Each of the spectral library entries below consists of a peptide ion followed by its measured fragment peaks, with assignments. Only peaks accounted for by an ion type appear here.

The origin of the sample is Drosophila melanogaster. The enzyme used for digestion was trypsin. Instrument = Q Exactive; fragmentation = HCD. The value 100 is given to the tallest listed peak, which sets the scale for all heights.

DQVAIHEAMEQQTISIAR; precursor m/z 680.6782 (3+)
101.07	35	immonium Q
102.06	22	immonium E
104.05	14	immonium M
110.07	41	immonium H
143.12	10	VA-28 internal
171.11	12	VA internal
173.13	9	IS-28 internal
175.12	41	y1
187.14	13	TI-28 internal
201.12	10	IS internal
215.14	19	TI internal
226.08	11	b2-18
227.07	20	b2-17
228.13	11	QV internal
229.13	9	y2-17
244.09	100	b2
246.16	17	y2
267.11	19	HE internal
322.19	13	AIH internal
338.15	10	HEA internal
343.16	33	b3
359.24	13	y3
414.20	16	b4
446.27	81	y4
449.76	8	y8-18^2+
451.23	13	AIHE internal
559.36	55	y5
660.40	78	y6
757.38	10	y13^2+
788.46	40	y7
793.38	17	b7
864.42	30	b8
899.50	14	y8-17
916.52	15	y8
995.46	18	b9
1045.56	9	y9
1124.51	15	b10
Reliability: 99%

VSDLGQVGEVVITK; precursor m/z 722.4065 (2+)
101.07	15	immonium Q
129.10	35	y1-18
130.09	13	y1-17
147.11	32	y1
157.10	7	VG internal
159.11	21	a2
169.10	12	b2-18
171.11	7	LG internal
186.09	17	GQ internal
187.07	9	GE internal
187.11	23	b2
201.12	40	DL-28 internal
203.07	8	SD internal
215.14	7	IT internal
228.13	7	QV internal
229.12	20	DL internal
230.15	9	y2-18
248.16	46	y2
284.12	61	b3-18
285.16	10	GQV internal
286.14	34	DLG internal
299.17	18	LGQ internal
302.13	100	b3
316.15	11	SDL internal
361.24	38	y3
373.17	12	SDLG internal
385.21	37	VGEV internal
387.22	20	a4
414.20	9	DLGQ internal
415.22	8	b4
460.31	29	y4
472.24	6	b5
559.38	15	y5
600.30	11	b6
745.44	69	y7
844.51	40	y8
955.55	9	y9-17
972.57	8	y9
1012.57	10	y10-17
1029.59	54	y10
1142.68	9	y11
1257.70	6	y12
Reliability: 99%

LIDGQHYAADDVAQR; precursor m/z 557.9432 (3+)
101.07	11	immonium Q
110.07	38	immonium H
136.08	18	immonium Y
171.11	5	VA internal
175.12	26	y1
199.18	100	a2
227.18	39	b2
273.13	5	HY-28 internal
301.13	7	HY internal
323.15	5	GQH internal
374.21	10	y3
438.17	12	DGQH internal
473.28	17	y4
573.27	14	y10^2+
588.31	14	y5
665.81	4	y12^2+
703.34	8	y6
714.81	4	y13-17^2+
723.32	12	y13^2+
774.37	16	y7
779.87	4	y14^2+
845.41	36	y8
1008.47	28	y9
1145.54	7	y10
Reliability: 99%

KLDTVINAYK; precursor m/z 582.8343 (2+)
101.11	7	a1
129.10	100	y1-18
130.09	39	y1-17
136.08	47	immonium Y
147.11	48	y1
224.18	5	b2-18
242.19	11	b2
298.14	5	DTV-18 internal
299.17	5	INA internal
310.17	11	y2
316.15	5	DTV internal
349.15	3	NAY internal
357.21	4	b3
381.21	8	y3
429.23	6	LDTV internal
495.25	12	y4
557.33	5	b5
574.32	4	prec-17^2+
608.34	9	y5
670.41	4	b6
784.45	4	b7
808.46	9	y7
855.49	5	b8
923.48	20	y8
1036.57	11	y9
Reliability: 99%